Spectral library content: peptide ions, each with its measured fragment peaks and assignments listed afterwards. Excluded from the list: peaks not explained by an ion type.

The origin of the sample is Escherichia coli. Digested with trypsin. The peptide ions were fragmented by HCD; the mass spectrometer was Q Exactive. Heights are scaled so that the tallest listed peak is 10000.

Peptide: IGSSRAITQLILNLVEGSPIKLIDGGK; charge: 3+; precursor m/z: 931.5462
```text
228.133 2478 int(LN)
261.154 4040 y3
376.181 3082 y4
448.750 1200 b9-18^2
457.751 4657 b9^2
489.266 1426 y5
505.785 1516 b10-17^2
514.294 8912 b10^2
570.835 5742 b11^2
602.348 1938 y6
627.372 1761 b12^2
684.404 2877 b13^2
730.444 1379 y7
740.940 6414 b14^2
914.500 5477 b9
940.578 5044 y9
999.584 1807 a10
1027.589 10000 b10
1084.630 5565 y11
1140.668 7619 b11
1195.648 1532 y12-18
1196.657 2285 y12-17
1213.666 7992 y12
1253.751 3248 b12
1312.743 7212 y13
1367.790 1431 b13
1368.796 1742 b13+i
1425.811 1964 y14
1539.848 1577 y15
```
Estimated probability: 99%

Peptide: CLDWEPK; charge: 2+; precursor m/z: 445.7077
```text
70.066 577 immonium P
76.022 600 a1
84.081 557 immonium K-17
86.097 2236 immonium L/I
88.039 132 immonium D
101.107 156 immonium K
129.102 795 y1-18
130.086 193 y1-17
147.113 723 y1
159.092 507 immonium W
189.105 10000 a2
201.123 182 int(LD-28)
217.100 1240 b2
226.154 884 y2-18
229.118 218 int(LD)
244.165 7188 y2
274.118 579 int(DW-28)
302.114 777 int(DW)
316.128 125 int(WE)
332.126 177 b3
355.197 1213 y3-18
373.207 204 y3
431.153 118 int(DWE)
559.285 903 y4
674.313 1453 y5
```
Estimated probability: 98%

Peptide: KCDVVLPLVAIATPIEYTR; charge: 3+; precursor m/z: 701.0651
```text
157.133 1385 int(AI-28)
175.118 1022 y1
183.149 1520 int(LP-28)
185.128 1321 int(AI)
211.144 1406 int(LP)
340.187 587 int(PIE)
378.209 1718 b7^2
381.252 669 int(PLVA)
389.709 1111 y6^2
434.752 605 b8^2
439.227 1562 y3
484.287 2006 b9^2
494.335 539 int(PLVAI)
519.801 517 b10^2
545.278 1095 b5
568.271 1460 y4
630.364 624 a6
658.359 4717 b6
681.352 1500 y5
778.409 10000 y6
868.495 7866 b8
879.456 5142 y7
932.485 2135 y8-18
950.491 6680 y8
967.570 1681 b9
1038.602 5332 b10
1045.565 722 y9-18
1063.581 1396 y9
1116.609 928 y10-18
1134.613 1917 y10
```
Estimated probability: 99%